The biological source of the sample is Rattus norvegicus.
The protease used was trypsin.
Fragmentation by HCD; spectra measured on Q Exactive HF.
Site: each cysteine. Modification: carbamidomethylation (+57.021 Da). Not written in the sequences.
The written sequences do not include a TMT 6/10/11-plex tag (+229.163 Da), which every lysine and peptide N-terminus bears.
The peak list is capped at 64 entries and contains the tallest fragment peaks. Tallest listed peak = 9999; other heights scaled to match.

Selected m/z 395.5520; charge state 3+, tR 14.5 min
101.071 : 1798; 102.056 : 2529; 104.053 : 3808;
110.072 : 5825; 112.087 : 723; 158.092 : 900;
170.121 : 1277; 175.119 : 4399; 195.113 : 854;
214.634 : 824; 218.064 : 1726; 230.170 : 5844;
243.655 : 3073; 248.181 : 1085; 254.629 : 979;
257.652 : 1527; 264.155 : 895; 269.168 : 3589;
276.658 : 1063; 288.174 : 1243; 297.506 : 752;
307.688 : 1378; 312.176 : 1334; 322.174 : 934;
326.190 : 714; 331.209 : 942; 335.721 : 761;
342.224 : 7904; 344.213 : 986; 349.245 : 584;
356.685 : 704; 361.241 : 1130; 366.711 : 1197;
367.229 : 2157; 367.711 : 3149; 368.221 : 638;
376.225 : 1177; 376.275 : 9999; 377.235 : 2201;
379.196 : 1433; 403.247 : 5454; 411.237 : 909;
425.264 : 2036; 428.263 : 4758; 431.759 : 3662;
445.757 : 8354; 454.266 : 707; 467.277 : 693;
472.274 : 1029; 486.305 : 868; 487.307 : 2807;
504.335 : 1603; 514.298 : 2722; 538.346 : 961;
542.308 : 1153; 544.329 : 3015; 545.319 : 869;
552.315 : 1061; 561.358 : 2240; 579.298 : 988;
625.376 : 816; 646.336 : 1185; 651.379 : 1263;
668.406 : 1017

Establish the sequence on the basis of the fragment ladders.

With m/z 395.5520 and charge 3+, the precursor has a neutral mass of 1183.634 Da.

Take water plus a proton (19.018) as the start and read the y series from the C-terminus:
y1 175.119: +156.101 = R
y(n) 331.209: +156.090 = tentatively R, or G + V, order unknown
y(n) 428.263: +97.054 = P
y(n) 542.308: +114.045 = N
From the final y ion to the whole peptide (MH+): 642.33 = an unresolved gap

b series, N-terminal end first, starting from the mass of a proton (1.007):
b1 377.235: +376.228 = F with the terminal +229.16
b2 514.298: +137.063 = H

The complement of y 542.308 lies 129.04 from b 514.298: E

Sequence with mass gaps: FHENP[156.090 Da]R.

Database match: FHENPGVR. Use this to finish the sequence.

156.090 = GV (calculated 156.090)
Whole peptide: calculated 1183.630 Da, measured 1183.634.

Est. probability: 99%
Identified fragments: 230.170 is whole tag | 110.072 is imm. H | 428.263 is y4 | 175.119 is y1 | 514.298 is b2 | 102.056 is imm. E | 377.235 is b1 | 257.652 is b2 2+ | 379.196 is b4 2+ | 542.308 is y5 | 331.209 is y3 | 322.174 is b3 2+ | 411.237 is y4-NH3 | 158.092 is y1-NH3 | 486.305 is a2 | 214.634 is y4 2+ | 112.087 is imm. R-NH3 | 349.245 is a1